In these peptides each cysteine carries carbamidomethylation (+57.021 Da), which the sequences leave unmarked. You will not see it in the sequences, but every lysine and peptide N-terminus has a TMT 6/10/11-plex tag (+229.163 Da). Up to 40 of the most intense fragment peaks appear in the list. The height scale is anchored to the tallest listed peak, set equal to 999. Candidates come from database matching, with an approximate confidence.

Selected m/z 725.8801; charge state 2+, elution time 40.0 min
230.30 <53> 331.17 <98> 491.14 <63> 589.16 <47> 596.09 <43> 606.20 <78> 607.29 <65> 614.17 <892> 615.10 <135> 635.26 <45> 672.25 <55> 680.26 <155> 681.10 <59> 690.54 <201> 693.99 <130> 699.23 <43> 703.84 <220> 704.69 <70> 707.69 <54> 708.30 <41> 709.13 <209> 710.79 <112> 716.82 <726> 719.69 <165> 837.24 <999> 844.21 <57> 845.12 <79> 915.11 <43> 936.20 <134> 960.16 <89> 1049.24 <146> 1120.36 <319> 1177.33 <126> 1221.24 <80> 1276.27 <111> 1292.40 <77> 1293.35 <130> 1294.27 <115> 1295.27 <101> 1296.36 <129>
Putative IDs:
  TCGSSDVLAGVR: firm
Molecular formula: C56[13C]4H104N17[15N]O21S; Precursor error: +0.5 ppm; Explained intensity: 62%; Cleavages seen: 8 of 11; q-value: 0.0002; Protein: Diacylglycerol kinase theta (Dgkq, Q6P5E8)
Marked peaks: y3 or b1 at 331.17, b2 at 491.14, y6-H2O at 596.09, y6 at 614.17, y6 isotope at 615.10, b4 at 635.26, a5 at 693.99, precursor-H2O 2+ at 716.82, b6 at 837.24, b7 at 936.20, y10 at 960.16, b8 at 1049.24, y11 at 1120.36, b10 at 1177.33, b11 at 1276.27

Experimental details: The sample was sourced from Mus musculus. The protein sample was treated with trypsin for digestion. Peptide fragmentation: CID. The fragment scans are low resolution (about ±0.5 m/z).